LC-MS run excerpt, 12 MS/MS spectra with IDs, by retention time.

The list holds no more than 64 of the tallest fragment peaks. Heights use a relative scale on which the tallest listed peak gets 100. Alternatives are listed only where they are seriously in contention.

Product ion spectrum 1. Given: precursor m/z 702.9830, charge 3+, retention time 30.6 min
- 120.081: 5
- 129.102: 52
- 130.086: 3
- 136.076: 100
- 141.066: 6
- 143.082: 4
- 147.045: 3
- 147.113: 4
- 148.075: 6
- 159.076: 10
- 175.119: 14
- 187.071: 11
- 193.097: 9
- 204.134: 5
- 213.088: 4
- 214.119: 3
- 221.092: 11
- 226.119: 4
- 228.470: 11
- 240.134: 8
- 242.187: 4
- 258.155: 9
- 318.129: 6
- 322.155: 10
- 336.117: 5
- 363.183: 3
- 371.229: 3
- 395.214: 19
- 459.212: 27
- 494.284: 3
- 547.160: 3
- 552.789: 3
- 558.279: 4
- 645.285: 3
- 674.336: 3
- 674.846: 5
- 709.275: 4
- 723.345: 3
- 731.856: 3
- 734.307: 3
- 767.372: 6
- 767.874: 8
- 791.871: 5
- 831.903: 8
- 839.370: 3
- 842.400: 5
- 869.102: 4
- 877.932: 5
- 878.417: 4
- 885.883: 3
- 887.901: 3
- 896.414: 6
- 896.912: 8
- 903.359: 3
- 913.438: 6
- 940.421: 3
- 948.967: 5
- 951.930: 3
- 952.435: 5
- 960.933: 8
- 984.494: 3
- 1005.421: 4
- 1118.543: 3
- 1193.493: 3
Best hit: GEEEEADLERKEAEESEK
Est. probability: 0.90
Annotation: 129.102 (y1-H2O), 130.086 (y1-NH3), 147.113 (y1), 159.076 (a2), 187.071 (b2), 363.183 (y3), 674.336 (y11++), 723.345 (y12-NH3++), 731.856 (y12++), 767.372 (y13++), 767.874 (y13++ iso1), 831.903 (y14++), 887.901 (y15-NH3++), 896.414 (y15++), 896.912 (y15++ iso1), 951.930 (y16-H2O++), 952.435 (y16-NH3++), 960.933 (y16++)

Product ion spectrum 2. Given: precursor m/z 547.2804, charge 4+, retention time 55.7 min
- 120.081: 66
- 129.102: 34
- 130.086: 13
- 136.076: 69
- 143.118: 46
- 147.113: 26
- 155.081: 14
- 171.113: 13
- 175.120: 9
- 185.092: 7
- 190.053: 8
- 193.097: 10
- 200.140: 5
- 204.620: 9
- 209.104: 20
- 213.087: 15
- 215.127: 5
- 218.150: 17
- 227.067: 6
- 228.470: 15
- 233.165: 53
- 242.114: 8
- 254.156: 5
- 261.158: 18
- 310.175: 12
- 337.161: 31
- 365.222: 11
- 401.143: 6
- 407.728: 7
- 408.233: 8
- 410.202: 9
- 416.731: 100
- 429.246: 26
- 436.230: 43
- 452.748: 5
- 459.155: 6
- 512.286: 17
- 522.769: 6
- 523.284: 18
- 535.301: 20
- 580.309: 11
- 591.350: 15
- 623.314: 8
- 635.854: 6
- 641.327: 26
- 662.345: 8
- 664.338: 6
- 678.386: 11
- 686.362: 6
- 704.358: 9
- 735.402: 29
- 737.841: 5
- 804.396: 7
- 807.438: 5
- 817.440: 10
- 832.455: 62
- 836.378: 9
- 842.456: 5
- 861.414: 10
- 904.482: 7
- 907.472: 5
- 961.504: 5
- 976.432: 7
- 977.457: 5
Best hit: GLPDMDSSILIHHNGGIPANK
Est. probability: 0.90
Annotation: 129.102 (y1-H2O), 130.086 (y1-NH3), 143.118 (a2), 147.113 (y1), 171.113 (b2), 215.127 (y4++), 261.158 (y2), 429.246 (y4), 522.769 (y10++), 635.854 (y12++), 907.472 (y9)
Likely also present: AHQVVEDGYEFFAK, charge 3, m/z 547.26; its peaks: 209.104 (b2), 218.150 (y2), 337.161 (b3), 436.230 (b4), 512.286 (y4), 535.301 (b5), 641.327 (y5), 664.338 (b6), 804.396 (y6), 861.414 (y7)

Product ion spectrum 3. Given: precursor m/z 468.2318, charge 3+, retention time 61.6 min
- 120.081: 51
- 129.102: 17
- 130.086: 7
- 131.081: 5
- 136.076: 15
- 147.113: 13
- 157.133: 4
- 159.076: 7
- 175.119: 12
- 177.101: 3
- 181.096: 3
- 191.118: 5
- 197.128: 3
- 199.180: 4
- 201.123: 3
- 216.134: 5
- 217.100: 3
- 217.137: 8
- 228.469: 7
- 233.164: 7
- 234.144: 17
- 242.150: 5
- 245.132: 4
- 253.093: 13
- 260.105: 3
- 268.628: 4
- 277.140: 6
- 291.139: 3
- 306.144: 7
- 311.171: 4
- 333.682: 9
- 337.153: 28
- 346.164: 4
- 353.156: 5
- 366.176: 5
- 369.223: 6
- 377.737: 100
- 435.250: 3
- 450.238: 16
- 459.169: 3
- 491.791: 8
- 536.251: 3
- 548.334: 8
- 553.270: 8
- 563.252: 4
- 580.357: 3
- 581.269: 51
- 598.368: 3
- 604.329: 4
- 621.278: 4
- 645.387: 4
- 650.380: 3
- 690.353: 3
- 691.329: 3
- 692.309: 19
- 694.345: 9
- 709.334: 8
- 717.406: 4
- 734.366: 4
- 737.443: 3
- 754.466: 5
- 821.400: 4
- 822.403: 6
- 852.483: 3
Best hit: SQHDILQMICSK
Est. probability: 0.99
Annotation: 129.102 (y1-H2O), 130.086 (y1-NH3), 147.113 (y1), 216.134 (y2-H2O), 234.144 (y2), 291.139 (b5++), 337.153 (y3), 346.164 (y6-H2O++), 353.156 (b3), 366.176 (int. HDI), 450.238 (y4), 553.270 (a5), 563.252 (b5-H2O), 581.269 (b5), 691.329 (y6-H2O), 692.309 (y6-NH3), 694.345 (b6), 709.334 (y6), 822.403 (b7)

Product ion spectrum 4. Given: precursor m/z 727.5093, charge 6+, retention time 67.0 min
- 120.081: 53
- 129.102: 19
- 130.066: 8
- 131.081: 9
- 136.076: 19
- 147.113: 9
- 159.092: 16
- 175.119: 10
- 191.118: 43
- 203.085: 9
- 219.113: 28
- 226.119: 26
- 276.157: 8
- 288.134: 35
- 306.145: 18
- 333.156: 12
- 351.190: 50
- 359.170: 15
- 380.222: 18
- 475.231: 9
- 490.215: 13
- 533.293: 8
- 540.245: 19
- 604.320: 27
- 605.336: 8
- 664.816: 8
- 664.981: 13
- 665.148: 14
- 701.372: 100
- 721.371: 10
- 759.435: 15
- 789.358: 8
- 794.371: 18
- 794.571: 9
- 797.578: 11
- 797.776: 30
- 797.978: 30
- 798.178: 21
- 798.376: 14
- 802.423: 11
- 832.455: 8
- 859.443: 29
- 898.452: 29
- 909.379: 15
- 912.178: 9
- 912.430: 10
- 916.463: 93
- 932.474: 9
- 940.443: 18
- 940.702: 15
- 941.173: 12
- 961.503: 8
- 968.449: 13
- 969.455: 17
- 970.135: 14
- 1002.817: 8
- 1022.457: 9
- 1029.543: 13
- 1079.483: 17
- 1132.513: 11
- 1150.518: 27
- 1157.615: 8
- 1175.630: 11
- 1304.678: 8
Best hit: AFSAPQNSESQAHVSGGGDDSSRPTVWYHETLEWLKEEK
Est. probability: 0.90
Annotation: 120.081 (imm F), 129.102 (y1-H2O), 130.066 (y2-NH3++), 136.076 (imm Y), 147.113 (y1), 159.092 (imm W), 191.118 (a2), 219.113 (b2), 276.157 (y2), 288.134 (b3-H2O), 306.145 (b3), 359.170 (b4-H2O), 533.293 (y4), 721.371 (y11++), 832.455 (y6), 940.443 (y24+++), 961.503 (y7), 969.455 (y25+++), 1157.615 (y9-H2O), 1175.630 (y9), 1304.678 (y10)
Likely also present: FGQAATM[Oxidation]EGIGAIGGTPPAFNR, charge 3, m/z 727.02; its peaks: 175.119 (y1), 333.156 (b3), 475.231 (b5), 604.320 (y5), 701.372 (y6), 802.423 (y7), 859.443 (y8), 909.379 (b9), 916.463 (y9), 1022.457 (b10), 1029.543 (y10), 1079.483 (b11), 1150.518 (b12)

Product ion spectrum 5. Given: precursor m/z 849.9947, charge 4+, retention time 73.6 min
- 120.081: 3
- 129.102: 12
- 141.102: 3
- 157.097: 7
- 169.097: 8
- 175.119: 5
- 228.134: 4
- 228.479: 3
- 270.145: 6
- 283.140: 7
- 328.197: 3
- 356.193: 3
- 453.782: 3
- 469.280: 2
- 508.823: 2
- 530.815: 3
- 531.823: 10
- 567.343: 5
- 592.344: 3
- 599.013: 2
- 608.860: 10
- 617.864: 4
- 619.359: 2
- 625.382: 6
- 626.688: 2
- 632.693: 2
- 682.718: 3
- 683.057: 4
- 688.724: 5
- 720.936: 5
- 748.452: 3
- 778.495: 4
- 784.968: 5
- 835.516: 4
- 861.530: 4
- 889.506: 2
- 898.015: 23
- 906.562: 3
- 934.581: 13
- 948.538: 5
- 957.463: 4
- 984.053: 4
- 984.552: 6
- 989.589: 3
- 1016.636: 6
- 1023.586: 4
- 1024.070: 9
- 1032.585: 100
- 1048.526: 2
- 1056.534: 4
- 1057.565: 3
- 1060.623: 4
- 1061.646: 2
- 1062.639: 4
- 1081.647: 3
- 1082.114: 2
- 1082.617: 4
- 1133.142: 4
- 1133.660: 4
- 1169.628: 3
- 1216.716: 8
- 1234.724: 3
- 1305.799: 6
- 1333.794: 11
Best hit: GVAGALRPLVQATVPATPEQPVLDLKRPFLSR
Est. probability: 0.99
Annotation: 120.081 (imm F), 129.102 (a2), 141.102 (int. PA-CO), 157.097 (b2), 169.097 (int. PA), 175.119 (y1), 228.134 (b3), 270.145 (int. PAT), 328.197 (a5), 356.193 (b5), 469.280 (b6), 508.823 (y8++), 531.823 (b11++), 567.343 (b12++), 599.013 (y15+++), 608.860 (b13-H2O++), 617.864 (b13++), 619.359 (y5), 625.382 (b7), 632.693 (y16+++), 688.724 (y18+++), 720.936 (y12++), 784.968 (y13++), 835.516 (b9), 889.506 (y15-NH3++), 898.015 (y15++), 934.581 (b10), 948.538 (y16++), 984.053 (y17++), 984.552 (y17++ iso1), 1016.636 (y8), 1023.586 (y18-H2O++), 1024.070 (y18-NH3++), 1032.585 (y18++), 1062.639 (b11), 1082.114 (y19++), 1082.617 (y19++ iso1), 1216.716 (b13-H2O), 1234.724 (b13), 1305.799 (a14), 1333.794 (b14)

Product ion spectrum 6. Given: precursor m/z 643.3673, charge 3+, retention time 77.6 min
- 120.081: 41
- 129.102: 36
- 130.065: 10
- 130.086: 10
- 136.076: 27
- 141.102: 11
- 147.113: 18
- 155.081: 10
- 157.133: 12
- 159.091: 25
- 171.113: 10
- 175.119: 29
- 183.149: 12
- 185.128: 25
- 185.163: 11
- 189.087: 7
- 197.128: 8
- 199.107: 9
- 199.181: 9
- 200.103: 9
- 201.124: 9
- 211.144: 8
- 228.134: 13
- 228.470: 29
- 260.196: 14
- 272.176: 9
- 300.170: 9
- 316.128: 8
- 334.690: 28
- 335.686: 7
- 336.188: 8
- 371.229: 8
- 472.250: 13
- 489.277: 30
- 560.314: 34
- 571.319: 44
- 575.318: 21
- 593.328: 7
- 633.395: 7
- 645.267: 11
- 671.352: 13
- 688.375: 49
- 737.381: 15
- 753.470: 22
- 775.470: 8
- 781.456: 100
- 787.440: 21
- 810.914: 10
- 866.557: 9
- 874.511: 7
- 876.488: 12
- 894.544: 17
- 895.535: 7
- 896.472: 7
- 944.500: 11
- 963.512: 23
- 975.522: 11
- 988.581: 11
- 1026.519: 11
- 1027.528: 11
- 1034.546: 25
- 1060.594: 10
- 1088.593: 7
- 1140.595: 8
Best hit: SRVEVPLIASSTIWEIK
Est. probability: 0.99
Annotation: 129.102 (y1-H2O), 130.086 (y1-NH3), 147.113 (y1), 159.091 (imm W), 260.196 (y2), 334.690 (b6++), 336.188 (y5-NH3++), 371.229 (y3-H2O), 472.250 (b4), 571.319 (b5), 575.318 (y4), 781.456 (b7), 876.488 (y7), 894.544 (b8), 963.512 (y8), 1034.546 (y9)

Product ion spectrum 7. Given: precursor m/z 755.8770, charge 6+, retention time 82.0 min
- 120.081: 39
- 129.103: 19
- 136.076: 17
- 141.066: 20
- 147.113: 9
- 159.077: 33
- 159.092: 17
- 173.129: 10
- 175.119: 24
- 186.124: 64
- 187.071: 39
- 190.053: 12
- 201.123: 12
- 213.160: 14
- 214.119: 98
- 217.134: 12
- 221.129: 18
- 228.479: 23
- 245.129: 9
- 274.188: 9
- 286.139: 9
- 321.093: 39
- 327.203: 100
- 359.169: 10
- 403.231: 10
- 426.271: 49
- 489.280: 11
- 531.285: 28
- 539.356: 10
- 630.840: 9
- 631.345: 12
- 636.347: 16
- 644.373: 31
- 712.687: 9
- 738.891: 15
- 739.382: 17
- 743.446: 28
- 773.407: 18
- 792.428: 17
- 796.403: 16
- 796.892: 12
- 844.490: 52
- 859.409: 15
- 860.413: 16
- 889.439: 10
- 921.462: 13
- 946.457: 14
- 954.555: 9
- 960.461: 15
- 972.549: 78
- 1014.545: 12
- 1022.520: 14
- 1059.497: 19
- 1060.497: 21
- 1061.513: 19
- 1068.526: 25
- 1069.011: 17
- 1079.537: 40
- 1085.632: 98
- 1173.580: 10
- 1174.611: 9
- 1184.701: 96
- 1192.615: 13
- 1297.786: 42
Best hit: GEVTFEDVKQVFGQTTIHQHIPFNWDSEFVQLHFGKER
Est. probability: 0.90
Annotation: 120.081 (imm F), 159.077 (a2), 159.092 (imm W), 175.119 (y1), 187.071 (b2), 286.139 (b3), 359.169 (int. PFN), 489.280 (y4), 630.840 (y10++), 631.345 (y10++ iso1), 636.347 (y5), 712.687 (y17+++), 738.891 (y12++), 773.407 (y6), 796.403 (y13++), 889.439 (y14++), 946.457 (y15++), 1014.545 (y8), 1068.526 (y17++)
Likely also present: NVIVLQTVLQEVR, charge 2, m/z 755.95; its peaks: 214.119 (b2), 274.188 (y2), 327.203 (b3), 403.231 (y3), 426.271 (b4), 539.356 (b5), 644.373 (y5), 743.446 (y6), 844.490 (y7), 972.549 (y8), 1085.632 (y9), 1184.701 (y10), 1297.786 (y11)

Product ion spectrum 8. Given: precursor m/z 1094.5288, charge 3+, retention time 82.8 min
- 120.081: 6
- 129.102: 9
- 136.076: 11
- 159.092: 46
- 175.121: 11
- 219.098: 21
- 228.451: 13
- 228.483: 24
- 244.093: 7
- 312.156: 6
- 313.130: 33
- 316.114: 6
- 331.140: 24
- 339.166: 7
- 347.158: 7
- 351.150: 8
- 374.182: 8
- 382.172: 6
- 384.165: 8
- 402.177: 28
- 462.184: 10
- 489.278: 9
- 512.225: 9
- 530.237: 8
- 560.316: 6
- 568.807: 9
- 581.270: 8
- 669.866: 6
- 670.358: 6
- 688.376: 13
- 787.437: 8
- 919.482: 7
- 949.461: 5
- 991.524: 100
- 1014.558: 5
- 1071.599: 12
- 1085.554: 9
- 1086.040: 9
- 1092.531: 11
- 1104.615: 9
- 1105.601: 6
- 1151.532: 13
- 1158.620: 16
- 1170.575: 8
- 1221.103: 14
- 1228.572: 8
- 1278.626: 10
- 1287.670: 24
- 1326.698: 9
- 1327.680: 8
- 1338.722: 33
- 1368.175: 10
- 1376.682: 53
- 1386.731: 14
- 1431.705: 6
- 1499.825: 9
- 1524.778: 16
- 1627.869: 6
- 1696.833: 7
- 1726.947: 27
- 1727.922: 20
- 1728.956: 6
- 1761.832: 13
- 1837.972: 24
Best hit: GSWAQPVDTGVSEASLGDGEPHIPSLLSMSTR
Est. probability: 0.90
Annotation: 159.092 (imm W), 175.121 (y1), 312.156 (int. PVD), 313.130 (b3-H2O), 331.140 (b3), 339.166 (y6-NH3++), 374.182 (a4), 384.165 (b4-H2O), 402.177 (b4), 512.225 (b5-H2O), 530.237 (b5), 581.270 (y5), 669.866 (y12++), 991.524 (y9), 1092.531 (y21++), 1104.615 (y10), 1170.575 (y23++), 1221.103 (y24++), 1278.626 (y25++), 1338.722 (y12), 1368.175 (y27-NH3++), 1376.682 (y27++), 1431.705 (y28-H2O++), 1524.778 (y14), 1696.833 (y16)

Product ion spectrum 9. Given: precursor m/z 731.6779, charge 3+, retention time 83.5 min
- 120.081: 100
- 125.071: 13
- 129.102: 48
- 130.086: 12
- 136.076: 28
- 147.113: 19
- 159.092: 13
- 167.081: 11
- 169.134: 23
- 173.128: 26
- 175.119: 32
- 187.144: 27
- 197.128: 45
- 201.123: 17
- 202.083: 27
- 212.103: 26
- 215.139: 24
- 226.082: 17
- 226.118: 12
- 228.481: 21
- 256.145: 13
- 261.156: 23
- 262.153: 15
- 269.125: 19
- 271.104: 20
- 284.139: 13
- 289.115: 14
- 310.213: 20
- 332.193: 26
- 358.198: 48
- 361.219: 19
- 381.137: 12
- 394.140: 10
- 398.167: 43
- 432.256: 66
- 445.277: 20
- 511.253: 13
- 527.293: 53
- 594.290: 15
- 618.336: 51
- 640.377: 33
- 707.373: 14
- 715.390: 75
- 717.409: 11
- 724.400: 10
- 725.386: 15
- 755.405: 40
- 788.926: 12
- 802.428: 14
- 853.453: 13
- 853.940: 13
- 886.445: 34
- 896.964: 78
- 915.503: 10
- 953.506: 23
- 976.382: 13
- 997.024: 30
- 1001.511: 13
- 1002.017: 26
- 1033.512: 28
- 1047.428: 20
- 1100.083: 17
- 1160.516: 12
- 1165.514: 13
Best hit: SPYSPAEEDALFMDLPTGPR
Est. probability: 0.90
Annotation: 120.081 (imm F), 136.076 (imm Y), 167.081 (b2-H2O), 175.119 (y1), 527.293 (y5), 640.377 (y6), 755.405 (y7), 886.445 (y8), 976.382 (b9), 1033.512 (y9), 1047.428 (b10), 1160.516 (b11)

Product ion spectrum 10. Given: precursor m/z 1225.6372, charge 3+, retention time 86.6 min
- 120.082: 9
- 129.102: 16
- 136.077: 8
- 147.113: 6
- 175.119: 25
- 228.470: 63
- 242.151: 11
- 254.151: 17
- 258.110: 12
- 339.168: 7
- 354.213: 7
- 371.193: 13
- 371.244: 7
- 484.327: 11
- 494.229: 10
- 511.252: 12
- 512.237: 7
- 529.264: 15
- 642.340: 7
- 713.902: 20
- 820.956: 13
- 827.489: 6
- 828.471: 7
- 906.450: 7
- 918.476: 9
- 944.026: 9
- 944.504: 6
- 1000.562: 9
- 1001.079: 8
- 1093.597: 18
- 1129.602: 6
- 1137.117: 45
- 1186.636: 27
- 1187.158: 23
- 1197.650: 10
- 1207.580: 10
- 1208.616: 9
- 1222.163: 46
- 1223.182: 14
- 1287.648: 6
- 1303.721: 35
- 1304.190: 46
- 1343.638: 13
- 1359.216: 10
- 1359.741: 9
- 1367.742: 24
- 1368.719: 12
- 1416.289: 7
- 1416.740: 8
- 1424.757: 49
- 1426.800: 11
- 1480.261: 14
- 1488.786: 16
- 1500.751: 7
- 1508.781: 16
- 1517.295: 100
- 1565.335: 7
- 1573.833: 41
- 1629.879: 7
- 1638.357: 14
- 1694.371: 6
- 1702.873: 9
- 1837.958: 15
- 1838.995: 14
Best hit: GTIQELGQNQYAVSGEIFVVDRNTVEITELPVR
Est. probability: 0.99
Annotation: 120.082 (imm F), 136.077 (imm Y), 175.119 (y1), 242.151 (int. IQ), 254.151 (b3-H2O), 258.110 (int. QE), 354.213 (y3-NH3), 371.193 (int. IQE), 371.244 (y3), 484.327 (y4), 511.252 (b5-H2O), 512.237 (b5-NH3), 529.264 (b5), 642.340 (b6), 713.902 (y12++), 820.956 (y14++), 827.489 (y7), 944.026 (y16++), 1000.562 (y17++), 1093.597 (y19++), 1137.117 (y20++), 1186.636 (y21++), 1222.163 (y22++), 1359.216 (y24-NH3++), 1367.742 (y24++), 1424.757 (y25++), 1426.800 (y12), 1480.261 (y26-NH3++), 1488.786 (y26++), 1508.781 (y27-NH3++), 1517.295 (y27++), 1565.335 (y28-NH3++), 1573.833 (y28++), 1638.357 (y29++), 1837.958 (precursor++)

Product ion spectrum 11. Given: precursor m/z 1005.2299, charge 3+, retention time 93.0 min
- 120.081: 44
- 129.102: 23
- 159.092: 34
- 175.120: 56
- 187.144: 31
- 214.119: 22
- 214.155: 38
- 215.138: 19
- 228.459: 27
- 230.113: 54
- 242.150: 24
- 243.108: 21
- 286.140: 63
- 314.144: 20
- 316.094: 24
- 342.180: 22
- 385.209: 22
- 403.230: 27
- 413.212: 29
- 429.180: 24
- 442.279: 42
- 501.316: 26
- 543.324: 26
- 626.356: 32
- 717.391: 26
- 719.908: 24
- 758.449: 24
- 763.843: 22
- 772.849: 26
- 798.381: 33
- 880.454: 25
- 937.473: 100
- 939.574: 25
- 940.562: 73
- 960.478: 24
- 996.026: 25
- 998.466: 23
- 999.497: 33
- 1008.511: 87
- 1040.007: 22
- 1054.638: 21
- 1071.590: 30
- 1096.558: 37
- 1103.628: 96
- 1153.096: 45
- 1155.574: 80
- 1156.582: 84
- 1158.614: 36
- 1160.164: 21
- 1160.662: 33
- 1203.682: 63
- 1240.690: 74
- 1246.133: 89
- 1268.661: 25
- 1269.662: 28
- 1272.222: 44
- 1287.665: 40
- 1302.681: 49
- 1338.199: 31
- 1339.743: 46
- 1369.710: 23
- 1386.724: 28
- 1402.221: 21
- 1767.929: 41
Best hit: TQLQHSLPLLLICDNLRDPGNLGTILR
Est. probability: 0.90
Annotation: 175.120 (y1), 230.113 (b2), 719.908 (y13++), 940.562 (y9), 1103.628 (y20++), 1160.164 (y21++), 1160.662 (y21++ iso1), 1203.682 (y22++), 1272.222 (y23++)

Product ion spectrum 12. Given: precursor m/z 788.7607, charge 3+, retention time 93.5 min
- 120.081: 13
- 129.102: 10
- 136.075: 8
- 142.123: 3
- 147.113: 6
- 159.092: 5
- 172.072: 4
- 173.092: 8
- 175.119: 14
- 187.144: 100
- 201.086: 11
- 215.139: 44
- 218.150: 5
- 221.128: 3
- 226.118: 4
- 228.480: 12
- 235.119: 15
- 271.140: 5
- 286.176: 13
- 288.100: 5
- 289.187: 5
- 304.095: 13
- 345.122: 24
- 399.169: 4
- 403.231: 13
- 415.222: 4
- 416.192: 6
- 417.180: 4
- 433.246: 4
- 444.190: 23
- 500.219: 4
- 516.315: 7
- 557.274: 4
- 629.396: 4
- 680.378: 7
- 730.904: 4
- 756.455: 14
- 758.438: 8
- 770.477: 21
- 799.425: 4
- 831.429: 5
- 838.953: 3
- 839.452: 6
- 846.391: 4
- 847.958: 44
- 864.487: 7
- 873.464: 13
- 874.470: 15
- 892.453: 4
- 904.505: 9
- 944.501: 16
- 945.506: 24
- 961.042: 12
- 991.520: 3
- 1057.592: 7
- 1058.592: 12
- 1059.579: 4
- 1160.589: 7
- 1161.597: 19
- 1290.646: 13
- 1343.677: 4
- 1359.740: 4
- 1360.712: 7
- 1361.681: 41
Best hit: [Acetyl]-MNGVLIPHTPIAVDFWSLRR
Est. probability: 0.99
Annotation: 120.081 (imm F), 159.092 (imm W), 175.119 (y1), 271.140 (int. NGV), 288.100 (b2), 345.122 (b3), 444.190 (b4), 557.274 (b5), 680.378 (y11++), 730.904 (y12++), 799.425 (y13++), 838.953 (y14-H2O++), 839.452 (y14-NH3++), 847.958 (y14++), 864.487 (y6), 904.505 (y15++), 961.042 (y16++), 1359.740 (y11)
Likely also present: TIAECLADELINAAK, charge 2, m/z 787.91; its peaks: 147.113 (y1), 215.139 (b2), 218.150 (y2), 286.176 (b3), 289.187 (y3), 403.231 (y4), 516.315 (y5), 629.396 (y6), 758.438 (y7), 873.464 (y8), 944.501 (y9), 1057.592 (y10), 1160.589 (y11)

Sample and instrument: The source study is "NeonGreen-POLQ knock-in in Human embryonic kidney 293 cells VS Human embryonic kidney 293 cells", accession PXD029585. Species: Homo sapiens. Experimental condition: strain: HEK-293T; material: nuclear extract; extract: mNeonGreen-Trap immunoprecipitation. The peptides result from digestion with trypsin. Instrument = Orbitrap Exploris 480; fragmentation = HCD.